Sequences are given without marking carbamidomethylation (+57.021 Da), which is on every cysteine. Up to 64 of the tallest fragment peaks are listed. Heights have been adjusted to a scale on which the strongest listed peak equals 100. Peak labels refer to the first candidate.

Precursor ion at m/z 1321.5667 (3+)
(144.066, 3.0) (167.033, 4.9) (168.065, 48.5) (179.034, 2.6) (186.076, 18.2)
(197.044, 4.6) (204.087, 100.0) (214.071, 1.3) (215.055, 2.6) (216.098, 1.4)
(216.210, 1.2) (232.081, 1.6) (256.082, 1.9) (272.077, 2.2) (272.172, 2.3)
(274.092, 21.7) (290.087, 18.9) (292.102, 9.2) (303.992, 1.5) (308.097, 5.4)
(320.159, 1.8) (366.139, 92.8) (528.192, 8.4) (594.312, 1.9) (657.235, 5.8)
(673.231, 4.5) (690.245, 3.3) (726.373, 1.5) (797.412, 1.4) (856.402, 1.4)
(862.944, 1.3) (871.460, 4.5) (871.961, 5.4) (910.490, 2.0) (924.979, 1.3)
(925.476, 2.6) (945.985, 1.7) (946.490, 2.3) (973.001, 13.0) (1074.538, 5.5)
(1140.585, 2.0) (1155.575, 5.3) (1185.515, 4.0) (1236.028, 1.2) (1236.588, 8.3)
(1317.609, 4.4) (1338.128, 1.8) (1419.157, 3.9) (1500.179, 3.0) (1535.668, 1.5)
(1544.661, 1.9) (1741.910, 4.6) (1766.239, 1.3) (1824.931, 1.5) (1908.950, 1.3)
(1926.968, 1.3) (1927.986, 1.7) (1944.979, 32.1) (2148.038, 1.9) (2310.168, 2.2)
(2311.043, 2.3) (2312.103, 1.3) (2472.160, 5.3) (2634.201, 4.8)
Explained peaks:
* 726.373 = y6
* 797.412 = y7 +A
* 910.490 = y8 +L
* 1140.585 = y10 +TE
* 144.066 = ox HexNAc fragment
* 168.065 = ox HexNAc-2H2O
* 186.076 = ox HexNAc-H2O
* 204.087 = ox HexNAc
* 274.092 = ox NeuAc-H2O
* 290.087 = ox NeuGc-H2O
* 292.102 = ox NeuAc
* 308.097 = ox NeuGc
* 366.139 = ox HexHexNAc
* 528.192 = ox Hex2HexNAc
* 657.235 = ox HexHexNAcNeuAc
* 871.460 = Y0(2+)
* 973.001 = Y1(2+)
* 1074.538 = Y2(2+)
* 1155.575 = Y3(2+)
* 1236.588 = Y4(2+)
* 1317.609 = Y5(2+)
* 1741.910 = Y0
* 1944.979 = Y1
* 2148.038 = Y2
* 2310.168 = Y3
* 2472.160 = Y4
* 2634.201 = Y5
* 871.961 = Y0(2+) isotope
Match: GLGFN[Glycan:HexNAc4Hex5NeuAc1NeuGc1]LTELAEAEIHK (strong, 90%)
Modifications: an N-glycan of composition HexNAc4Hex5NeuAc1NeuGc1 on N5 | Calculated monoisotopic mass: 3961.6720 Da | Mass error: +1.6 ppm | Matched intensity: 85% | Bond coverage: 4 of 15 | Organism: Bos taurus | Order taken from the database: G1-L6, T7-E8, E11-K16

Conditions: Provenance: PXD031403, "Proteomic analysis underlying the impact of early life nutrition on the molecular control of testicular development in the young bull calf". The sample analysed here came from Bos taurus. The sample: material: testes parenchyma. Proteolysis was carried out with trypsin. Instrument and fragmentation method: Q Exactive, HCD.